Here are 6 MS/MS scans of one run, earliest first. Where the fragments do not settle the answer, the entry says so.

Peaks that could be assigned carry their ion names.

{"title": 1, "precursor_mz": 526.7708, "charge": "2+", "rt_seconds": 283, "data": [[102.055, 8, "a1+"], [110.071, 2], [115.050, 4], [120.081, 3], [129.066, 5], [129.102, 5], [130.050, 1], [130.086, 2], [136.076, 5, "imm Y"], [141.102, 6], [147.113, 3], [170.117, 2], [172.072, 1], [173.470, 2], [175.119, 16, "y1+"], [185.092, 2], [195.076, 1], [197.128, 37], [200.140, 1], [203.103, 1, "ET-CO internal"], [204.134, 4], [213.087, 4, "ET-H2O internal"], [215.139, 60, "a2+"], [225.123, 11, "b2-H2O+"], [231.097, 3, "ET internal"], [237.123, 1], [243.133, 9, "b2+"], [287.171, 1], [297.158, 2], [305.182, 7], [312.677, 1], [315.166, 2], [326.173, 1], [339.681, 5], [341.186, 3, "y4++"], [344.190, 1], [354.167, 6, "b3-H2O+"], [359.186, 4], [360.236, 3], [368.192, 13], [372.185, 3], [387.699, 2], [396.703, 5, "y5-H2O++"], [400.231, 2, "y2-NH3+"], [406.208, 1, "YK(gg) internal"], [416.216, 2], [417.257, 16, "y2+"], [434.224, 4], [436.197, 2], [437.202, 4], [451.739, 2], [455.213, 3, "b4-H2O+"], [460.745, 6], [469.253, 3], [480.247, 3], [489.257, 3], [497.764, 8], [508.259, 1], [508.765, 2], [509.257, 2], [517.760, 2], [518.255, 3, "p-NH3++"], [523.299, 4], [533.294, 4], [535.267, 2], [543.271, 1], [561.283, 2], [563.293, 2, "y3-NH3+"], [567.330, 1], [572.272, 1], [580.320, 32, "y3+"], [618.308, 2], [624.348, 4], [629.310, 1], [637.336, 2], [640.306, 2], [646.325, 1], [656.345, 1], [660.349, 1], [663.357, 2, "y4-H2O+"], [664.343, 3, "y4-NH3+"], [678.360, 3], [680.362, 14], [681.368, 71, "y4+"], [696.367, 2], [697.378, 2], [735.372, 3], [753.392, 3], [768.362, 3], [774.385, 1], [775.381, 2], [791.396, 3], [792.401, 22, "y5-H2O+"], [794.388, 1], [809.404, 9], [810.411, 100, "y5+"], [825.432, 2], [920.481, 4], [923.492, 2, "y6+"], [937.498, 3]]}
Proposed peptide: EIETYK(gg)R
Match probability: 99%
Elemental formula: C45H73N13O16 | Theoretical neutral mass: 1051.5298 Da | Intensity explained: 60% | Source protein: ATP-binding cassette sub-family G member 5 (Abcg5, Q99PE8) | Order not fixed by the main ion series: none

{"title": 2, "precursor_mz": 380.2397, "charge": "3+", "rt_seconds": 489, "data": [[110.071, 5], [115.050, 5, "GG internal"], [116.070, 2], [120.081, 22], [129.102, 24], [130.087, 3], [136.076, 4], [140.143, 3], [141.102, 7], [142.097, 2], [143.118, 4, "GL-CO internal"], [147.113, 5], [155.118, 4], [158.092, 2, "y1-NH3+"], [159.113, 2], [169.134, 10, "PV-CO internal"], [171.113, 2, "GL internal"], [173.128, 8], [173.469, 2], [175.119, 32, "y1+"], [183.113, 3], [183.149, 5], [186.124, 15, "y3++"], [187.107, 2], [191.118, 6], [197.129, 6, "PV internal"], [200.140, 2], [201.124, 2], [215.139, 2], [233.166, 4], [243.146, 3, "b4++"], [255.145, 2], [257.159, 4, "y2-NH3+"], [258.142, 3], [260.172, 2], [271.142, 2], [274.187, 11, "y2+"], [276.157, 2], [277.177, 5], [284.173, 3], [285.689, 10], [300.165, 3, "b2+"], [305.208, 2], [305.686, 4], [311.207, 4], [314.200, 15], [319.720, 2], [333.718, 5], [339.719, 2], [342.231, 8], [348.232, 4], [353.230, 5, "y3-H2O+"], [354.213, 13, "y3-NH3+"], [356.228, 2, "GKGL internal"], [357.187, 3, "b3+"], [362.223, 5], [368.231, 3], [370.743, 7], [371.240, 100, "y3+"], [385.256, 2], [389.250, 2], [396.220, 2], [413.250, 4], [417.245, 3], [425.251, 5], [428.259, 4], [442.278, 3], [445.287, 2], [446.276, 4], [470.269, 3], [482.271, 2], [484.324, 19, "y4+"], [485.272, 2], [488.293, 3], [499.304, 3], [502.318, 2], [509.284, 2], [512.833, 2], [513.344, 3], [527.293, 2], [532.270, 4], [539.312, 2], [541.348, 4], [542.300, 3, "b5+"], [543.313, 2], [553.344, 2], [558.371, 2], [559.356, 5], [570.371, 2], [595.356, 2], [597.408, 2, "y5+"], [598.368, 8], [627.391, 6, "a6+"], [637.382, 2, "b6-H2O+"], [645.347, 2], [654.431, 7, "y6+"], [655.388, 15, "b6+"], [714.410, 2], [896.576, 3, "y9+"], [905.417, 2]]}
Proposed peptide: K(gg)GGKGLLPVR
Match probability: 70%
Runners-up: KGGK(gg)GLLPVR 25%

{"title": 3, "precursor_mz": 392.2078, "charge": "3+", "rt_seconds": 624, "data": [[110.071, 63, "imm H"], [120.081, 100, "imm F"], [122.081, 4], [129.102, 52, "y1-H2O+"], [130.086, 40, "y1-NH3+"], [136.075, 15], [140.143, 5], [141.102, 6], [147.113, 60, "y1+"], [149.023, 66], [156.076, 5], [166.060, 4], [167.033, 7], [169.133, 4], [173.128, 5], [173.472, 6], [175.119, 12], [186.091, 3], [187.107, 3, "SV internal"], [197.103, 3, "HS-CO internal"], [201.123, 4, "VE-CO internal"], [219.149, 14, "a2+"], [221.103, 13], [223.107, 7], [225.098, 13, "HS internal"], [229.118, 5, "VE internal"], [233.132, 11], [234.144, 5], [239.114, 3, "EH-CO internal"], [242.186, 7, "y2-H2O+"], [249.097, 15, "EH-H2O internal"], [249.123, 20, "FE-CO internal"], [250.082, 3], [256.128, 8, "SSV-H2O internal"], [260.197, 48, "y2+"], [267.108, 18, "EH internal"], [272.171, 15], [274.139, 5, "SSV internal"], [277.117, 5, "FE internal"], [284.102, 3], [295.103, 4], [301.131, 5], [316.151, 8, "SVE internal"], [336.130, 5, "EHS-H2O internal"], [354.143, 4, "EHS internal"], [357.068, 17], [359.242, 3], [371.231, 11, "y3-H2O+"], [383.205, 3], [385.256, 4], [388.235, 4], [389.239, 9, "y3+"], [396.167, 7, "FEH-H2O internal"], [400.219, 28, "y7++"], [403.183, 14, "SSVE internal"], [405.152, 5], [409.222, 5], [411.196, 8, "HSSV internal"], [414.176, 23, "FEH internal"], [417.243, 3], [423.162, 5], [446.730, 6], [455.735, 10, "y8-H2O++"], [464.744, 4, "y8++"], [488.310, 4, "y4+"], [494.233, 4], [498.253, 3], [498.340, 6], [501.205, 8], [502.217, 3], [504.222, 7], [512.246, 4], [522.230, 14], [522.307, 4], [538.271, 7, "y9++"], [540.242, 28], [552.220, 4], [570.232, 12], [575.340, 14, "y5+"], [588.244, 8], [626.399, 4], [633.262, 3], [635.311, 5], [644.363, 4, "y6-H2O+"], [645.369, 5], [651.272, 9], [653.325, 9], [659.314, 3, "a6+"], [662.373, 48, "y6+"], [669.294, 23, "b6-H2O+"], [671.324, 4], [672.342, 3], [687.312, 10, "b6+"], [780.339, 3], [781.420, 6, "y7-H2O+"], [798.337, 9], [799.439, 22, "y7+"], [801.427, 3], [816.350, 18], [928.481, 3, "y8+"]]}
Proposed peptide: VFEHSSVELK
Match probability: 99%
Elemental formula: C53H83N13O17 | Theoretical neutral mass: 1173.6030 Da | Intensity explained: 63% | Source protein: S-formylglutathione hydrolase (Esd, Q9R0P3) | Order not fixed by the main ion series: none

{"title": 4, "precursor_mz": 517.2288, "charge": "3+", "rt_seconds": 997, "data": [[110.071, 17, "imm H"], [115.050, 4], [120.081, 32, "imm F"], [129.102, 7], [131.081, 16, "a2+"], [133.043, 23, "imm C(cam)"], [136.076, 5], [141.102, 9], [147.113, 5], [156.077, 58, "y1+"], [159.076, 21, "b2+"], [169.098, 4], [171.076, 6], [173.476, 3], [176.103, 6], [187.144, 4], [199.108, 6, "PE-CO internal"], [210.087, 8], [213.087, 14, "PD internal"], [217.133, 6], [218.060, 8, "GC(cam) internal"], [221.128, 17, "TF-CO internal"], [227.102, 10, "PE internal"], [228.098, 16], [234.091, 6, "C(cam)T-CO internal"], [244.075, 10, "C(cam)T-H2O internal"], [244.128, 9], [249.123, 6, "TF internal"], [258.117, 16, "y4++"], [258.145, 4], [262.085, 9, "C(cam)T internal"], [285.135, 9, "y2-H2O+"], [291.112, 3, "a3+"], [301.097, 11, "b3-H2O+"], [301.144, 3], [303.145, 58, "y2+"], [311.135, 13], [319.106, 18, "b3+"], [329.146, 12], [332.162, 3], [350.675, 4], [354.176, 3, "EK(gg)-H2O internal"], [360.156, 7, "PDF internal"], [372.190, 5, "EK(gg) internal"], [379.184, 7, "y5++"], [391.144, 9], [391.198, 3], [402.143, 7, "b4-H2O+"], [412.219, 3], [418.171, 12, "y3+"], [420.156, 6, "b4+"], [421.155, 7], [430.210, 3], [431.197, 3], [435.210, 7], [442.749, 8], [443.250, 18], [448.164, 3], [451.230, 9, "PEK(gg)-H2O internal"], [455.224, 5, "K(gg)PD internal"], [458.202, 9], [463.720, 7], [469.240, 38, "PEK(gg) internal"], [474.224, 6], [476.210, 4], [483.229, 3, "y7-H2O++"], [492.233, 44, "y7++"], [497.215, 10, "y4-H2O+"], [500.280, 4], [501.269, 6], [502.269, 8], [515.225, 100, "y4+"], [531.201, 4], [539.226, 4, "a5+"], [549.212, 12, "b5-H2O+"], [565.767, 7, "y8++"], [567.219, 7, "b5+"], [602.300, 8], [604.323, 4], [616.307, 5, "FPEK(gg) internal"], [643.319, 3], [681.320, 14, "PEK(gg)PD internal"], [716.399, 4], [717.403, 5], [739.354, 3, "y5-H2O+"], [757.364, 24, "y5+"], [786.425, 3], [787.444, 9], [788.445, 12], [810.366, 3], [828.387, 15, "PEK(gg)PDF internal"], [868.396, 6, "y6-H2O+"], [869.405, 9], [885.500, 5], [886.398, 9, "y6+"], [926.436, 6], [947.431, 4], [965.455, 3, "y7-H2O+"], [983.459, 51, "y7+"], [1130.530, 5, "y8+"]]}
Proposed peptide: TGC(cam)TFPEK(gg)PDFH
Match probability: 99%
Elemental formula: C68H96N18O22S | Theoretical neutral mass: 1548.6667 Da | Intensity explained: 72% | Source protein: Adenosine kinase (Adk, P55264) | Order not fixed by the main ion series: T1-G2

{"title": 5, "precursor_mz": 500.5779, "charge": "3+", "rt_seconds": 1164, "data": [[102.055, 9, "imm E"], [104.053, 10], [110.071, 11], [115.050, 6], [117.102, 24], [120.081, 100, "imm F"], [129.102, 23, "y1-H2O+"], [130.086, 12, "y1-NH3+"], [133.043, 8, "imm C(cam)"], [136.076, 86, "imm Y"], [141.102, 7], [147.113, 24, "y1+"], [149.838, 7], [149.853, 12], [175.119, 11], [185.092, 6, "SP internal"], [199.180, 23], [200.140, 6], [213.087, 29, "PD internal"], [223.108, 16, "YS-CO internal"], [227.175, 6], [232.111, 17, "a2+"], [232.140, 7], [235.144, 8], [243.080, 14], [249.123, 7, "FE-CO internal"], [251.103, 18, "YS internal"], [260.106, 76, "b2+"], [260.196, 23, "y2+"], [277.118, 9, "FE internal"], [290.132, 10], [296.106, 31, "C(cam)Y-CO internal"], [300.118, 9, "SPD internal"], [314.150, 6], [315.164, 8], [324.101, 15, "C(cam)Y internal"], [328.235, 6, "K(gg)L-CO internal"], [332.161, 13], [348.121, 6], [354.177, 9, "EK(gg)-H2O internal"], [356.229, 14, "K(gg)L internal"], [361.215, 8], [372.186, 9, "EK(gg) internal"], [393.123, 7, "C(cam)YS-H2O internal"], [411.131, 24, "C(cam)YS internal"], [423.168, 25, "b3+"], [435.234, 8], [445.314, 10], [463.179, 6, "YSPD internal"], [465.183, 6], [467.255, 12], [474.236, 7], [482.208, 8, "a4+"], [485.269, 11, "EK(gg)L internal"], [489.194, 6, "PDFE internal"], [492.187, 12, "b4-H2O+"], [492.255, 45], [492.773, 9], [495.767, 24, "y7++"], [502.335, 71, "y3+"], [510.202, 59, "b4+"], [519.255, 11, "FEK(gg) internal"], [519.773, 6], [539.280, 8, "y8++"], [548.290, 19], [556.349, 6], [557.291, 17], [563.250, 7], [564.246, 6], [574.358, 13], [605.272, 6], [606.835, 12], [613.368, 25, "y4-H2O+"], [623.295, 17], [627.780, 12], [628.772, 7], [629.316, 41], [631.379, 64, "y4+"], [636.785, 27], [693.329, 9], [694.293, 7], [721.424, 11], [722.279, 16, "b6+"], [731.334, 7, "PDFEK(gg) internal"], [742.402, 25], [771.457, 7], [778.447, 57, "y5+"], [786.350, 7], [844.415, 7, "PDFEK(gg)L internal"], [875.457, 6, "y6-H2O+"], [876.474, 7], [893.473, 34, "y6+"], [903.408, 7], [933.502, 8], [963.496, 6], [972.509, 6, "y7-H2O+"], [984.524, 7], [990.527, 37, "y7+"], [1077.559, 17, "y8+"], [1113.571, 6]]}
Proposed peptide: VC(cam)YSPDFEK(gg)LK
Match probability: 99%
Elemental formula: C67H102N16O21S | Theoretical neutral mass: 1498.7126 Da | Intensity explained: 65% | Source protein: Glutathione S-transferase Mu 4 (Gstm4, Q8R5I6) | Order not fixed by the main ion series: V1-C2

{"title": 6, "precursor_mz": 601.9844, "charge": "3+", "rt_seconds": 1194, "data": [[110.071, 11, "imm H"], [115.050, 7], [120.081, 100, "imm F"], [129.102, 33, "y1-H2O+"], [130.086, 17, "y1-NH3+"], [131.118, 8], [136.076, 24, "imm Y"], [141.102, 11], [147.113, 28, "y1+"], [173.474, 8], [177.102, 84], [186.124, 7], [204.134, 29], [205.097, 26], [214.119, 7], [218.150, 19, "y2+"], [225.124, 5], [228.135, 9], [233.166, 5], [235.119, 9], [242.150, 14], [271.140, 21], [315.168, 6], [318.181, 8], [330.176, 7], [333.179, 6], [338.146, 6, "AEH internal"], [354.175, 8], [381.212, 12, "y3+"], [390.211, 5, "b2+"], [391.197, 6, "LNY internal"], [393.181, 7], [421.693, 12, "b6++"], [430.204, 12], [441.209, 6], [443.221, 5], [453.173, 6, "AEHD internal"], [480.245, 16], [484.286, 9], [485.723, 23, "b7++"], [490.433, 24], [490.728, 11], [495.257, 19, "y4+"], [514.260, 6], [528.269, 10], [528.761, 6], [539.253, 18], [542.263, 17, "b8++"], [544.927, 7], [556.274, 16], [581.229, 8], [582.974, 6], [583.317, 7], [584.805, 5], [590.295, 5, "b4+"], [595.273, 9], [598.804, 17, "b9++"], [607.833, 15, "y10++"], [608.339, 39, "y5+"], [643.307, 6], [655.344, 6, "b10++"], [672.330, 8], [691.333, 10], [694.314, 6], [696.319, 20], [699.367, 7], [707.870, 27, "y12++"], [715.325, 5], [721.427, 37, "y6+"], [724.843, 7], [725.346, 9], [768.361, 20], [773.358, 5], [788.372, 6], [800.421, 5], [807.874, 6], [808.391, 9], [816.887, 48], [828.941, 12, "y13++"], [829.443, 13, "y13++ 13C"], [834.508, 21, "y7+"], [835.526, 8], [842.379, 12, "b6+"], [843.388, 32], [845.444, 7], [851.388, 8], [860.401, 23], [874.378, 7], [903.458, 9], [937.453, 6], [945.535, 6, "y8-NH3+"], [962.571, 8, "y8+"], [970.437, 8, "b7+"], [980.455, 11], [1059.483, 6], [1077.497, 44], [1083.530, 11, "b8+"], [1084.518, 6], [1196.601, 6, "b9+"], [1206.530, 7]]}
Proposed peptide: FK(gg)AEHDQLLLNYAK
Match probability: 99%
Elemental formula: C82H126N22O24 | Theoretical neutral mass: 1802.9315 Da | Intensity explained: 41% | Source protein: Lamin-B1 (Lmnb1, P14733) | Order not fixed by the main ion series: A3-E4, H5-D6

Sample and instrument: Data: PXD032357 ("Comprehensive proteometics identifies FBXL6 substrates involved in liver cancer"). Derived from Mus musculus. Sample conditions: material: liver tissue; health: hepatocellular carcinoma. Digested with trypsin. The peptide ions were fragmented by HCD; the mass spectrometer was Orbitrap Fusion.